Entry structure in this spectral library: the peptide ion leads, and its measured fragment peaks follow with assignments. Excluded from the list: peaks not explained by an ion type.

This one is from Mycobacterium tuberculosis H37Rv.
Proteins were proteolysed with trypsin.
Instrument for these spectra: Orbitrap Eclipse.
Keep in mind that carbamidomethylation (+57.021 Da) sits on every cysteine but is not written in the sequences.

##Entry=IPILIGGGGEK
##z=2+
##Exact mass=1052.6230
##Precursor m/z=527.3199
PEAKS
129.102:29 "y(1)-H2O"
130.086:11 "y(1)-NH3"
143.118:11 "internal-IG-CO"
147.113:13 "y(1)"
171.113:8 "internal-IG"
183.149:89 "a(2)"
211.144:60 "b(2)"
324.229:36 "b(3)"
409.318:7 "a(4)"
437.315:9 "b(4)"
470.778:46 "y(10)^2+"
504.244:62 "y(6)"
617.328:61 "y(7)"
730.413:100 "y(8)"
843.495:43 "y(9)"
940.545:28 "y(10)"
Reliability: confident, 99%

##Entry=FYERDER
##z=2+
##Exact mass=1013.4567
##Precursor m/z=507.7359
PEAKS
112.087:5 "imm R-NH3"
120.080:29 "imm F"
136.075:15 "imm Y"
158.091:5 "y(1)-NH3"
175.118:36 "y(1)"
283.144:17 "a(2)"
288.147:9 "y(4)^2+"
304.160:100 "y(2)"
311.135:15 "b(2)"
434.200:9 "y(6)^2+"
499.223:12 "p-NH3^2+"
564.241:7 "internal-YERD"
687.297:18 "y(5)-NH3"
711.305:91 "b(5)"
840.345:6 "b(6)"
850.359:17 "y(6)-NH3"
Reliability: fairly confident, 95%

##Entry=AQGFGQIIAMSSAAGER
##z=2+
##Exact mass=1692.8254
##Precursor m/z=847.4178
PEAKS
120.081:24 "imm F"
129.066:8 "internal-AG"
175.119:34 "y(1)"
177.102:13 "internal-GF-CO"
183.076:12 "b(2)-NH3"
186.088:10 "internal-QG"
200.103:21 "b(2)"
205.097:8 "internal-GF"
230.114:10 "internal-SAA"
240.098:15 "b(3)-NH3"
257.125:23 "b(3)"
258.109:8 "internal-AGE"
333.156:14 "internal-QGF"
390.178:10 "internal-QGFG"
432.222:7 "y(4)"
486.238:7 "y(5)-NH3"
503.261:12 "y(5)"
677.323:26 "y(7)"
684.353:8 "b(7)-H2O"
808.365:37 "y(8)"
879.402:83 "y(9)"
992.485:100 "y(10)"
1105.565:48 "y(11)"
1233.624:14 "y(12)"
1290.652:38 "y(13)"
1494.732:13 "y(15)"
Reliability: confident, 99%

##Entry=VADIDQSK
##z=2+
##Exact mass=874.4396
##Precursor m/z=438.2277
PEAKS
129.102:20 "y(1)-H2O"
130.086:5 "y(1)-NH3"
143.118:67 "a(2)"
147.114:9 "y(1)"
171.113:30 "b(2)"
201.124:27 "internal-DI-CO"
216.099:6 "internal-QS"
229.119:13 "internal-DI"
234.145:23 "y(2)"
244.094:10 "internal-DQ"
286.140:14 "b(3)"
331.128:6 "internal-DQS"
344.148:6 "internal-DID"
344.193:21 "y(3)-H2O"
345.179:30 "y(3)-NH3"
362.204:36 "y(3)"
444.211:5 "internal-IDQS"
460.208:9 "y(4)-NH3"
477.232:39 "y(4)"
590.318:43 "y(5)"
687.338:6 "y(6)-H2O"
705.344:100 "y(6)"
758.376:6 "y(7)-H2O"
776.382:92 "y(7)"
Reliability: confident, 99%

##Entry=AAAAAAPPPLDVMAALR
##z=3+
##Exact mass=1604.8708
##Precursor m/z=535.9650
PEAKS
115.087:23 "a(2)"
143.082:28 "b(2)"
175.119:90 "y(1)"
214.119:34 "b(3)"
240.135:28 "internal-AAP"
285.157:28 "b(4)"
288.204:21 "y(2)"
311.172:35 "internal-AAAP"
356.194:42 "b(5)"
423.225:18 "internal-PPLD"
427.232:51 "b(6)"
430.280:39 "y(4)"
493.281:23 "y(9)^2+"
520.278:57 "internal-PPPLD"
524.284:25 "b(7)"
541.807:100 "y(10)^2+"
561.320:73 "y(5)"
590.332:46 "y(11)^2+"
660.389:42 "y(6)"
732.406:61 "y(15)^2+"
775.416:62 "y(7)"
888.495:29 "y(8)"
985.553:87 "y(9)"
1082.605:44 "y(10)"
1179.657:17 "y(11)"
Reliability: confident, 99%